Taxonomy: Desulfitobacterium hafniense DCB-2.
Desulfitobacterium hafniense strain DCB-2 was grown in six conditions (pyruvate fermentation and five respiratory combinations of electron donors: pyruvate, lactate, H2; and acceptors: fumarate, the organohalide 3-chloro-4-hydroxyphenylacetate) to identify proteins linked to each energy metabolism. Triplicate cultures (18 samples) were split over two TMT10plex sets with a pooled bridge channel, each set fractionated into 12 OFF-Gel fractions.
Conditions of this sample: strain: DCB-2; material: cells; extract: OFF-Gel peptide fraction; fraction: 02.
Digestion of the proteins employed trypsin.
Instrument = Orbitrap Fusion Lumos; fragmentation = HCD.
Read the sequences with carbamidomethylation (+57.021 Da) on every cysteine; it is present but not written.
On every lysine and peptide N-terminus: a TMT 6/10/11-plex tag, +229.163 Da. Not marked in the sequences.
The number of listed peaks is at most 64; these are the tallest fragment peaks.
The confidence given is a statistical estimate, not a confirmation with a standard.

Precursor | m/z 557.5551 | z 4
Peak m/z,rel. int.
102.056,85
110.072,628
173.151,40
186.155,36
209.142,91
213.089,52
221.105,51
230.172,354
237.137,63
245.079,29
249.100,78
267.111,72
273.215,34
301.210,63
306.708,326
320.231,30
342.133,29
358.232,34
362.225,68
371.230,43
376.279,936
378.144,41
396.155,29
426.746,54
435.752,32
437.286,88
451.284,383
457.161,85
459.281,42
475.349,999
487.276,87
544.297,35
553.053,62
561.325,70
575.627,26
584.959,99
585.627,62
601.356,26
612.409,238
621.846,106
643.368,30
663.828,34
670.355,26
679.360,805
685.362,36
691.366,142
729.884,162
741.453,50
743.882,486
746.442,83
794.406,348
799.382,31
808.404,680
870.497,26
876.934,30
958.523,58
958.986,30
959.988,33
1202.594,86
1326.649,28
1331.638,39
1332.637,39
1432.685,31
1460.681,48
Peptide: AGEGKPDEDEEHVK, 0.99
Molecular formula: C87[13C]12H158N21[15N]3O33 | Precursor mass error: +7.9 ppm | Matched intensity: 82% | Cleavages seen: 11 of 13 | Protein match: Transcriptional regulator, AbrB family (Dhaf_0133, B8FZB9) | Organism: Desulfitobacterium hafniense | Neutral mass: 2226.191 Da
Ion assignments: 475.349 (y2), 376.279 (y1), 679.360 (b9 2+), 808.404 (b11 2+), 110.072 (H immonium), 743.882 (b10 2+), 451.284 (b5 2+), 230.172 (intact tag), 306.708 (y3 2+), 612.409 (y3), 621.846 (b8 2+), 584.959 (b12 3+), 209.142 (int. HV-CO), 487.276 (b3), 102.056 (E immonium), 457.161 (int. PDED), 249.100 (int. EH-H2O), 267.111 (int. EH), 362.225 (y4-H2O 2+), 237.137 (int. HV), 301.210 (b1), 553.053 (p-H2O 4+), 426.746 (y5-H2O 2+), 213.089 (int. PD), 741.453 (y4), 371.230 (y4 2+), 459.281 (a3), 378.144 (int. EEH-H2O), 544.297 (b4), 273.215 (a1), 663.828 (y9 2+), 358.232 (b2), 435.752 (y5 2+), 876.934 (b12 2+), 245.079 (int. DE), 342.133 (int. PDE), 396.155 (int. EEH), 1326.649 (y9), 670.355 (b9-H2O 2+), 601.356 (int. GEGK), 870.497 (y5)